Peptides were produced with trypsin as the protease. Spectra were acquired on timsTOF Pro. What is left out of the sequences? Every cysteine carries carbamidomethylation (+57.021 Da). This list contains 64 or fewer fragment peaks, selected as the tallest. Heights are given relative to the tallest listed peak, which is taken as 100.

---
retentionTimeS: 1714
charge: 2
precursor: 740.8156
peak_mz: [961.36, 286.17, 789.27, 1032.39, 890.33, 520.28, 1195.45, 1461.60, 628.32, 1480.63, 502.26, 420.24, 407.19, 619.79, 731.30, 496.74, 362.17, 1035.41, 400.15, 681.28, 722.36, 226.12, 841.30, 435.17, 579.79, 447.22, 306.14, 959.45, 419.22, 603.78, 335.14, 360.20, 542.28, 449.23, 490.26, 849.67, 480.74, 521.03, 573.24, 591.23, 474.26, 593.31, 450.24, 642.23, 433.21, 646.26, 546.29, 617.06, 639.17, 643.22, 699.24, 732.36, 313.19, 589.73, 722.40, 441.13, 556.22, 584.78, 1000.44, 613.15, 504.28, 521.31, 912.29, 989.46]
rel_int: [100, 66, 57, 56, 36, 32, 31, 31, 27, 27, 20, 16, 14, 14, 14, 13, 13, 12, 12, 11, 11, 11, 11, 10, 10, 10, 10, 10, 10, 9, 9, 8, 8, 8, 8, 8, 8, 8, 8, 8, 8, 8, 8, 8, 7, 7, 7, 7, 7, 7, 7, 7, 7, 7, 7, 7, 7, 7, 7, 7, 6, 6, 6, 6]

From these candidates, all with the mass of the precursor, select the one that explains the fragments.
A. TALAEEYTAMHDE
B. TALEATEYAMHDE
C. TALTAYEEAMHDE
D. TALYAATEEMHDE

D. How many b and y ions match? 3 for A, 3 for B, 3 for C and 9 for D.

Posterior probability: 99%
Peak identities:
400.15: y3
789.27: y6
890.33: y7
961.36: y8
1032.39: y9
1195.45: y10
286.17: b3
449.23: b4
520.28: b5
681.28: y12-18^2+
502.26: b5-18
1480.63: precursor
306.14: internal YAA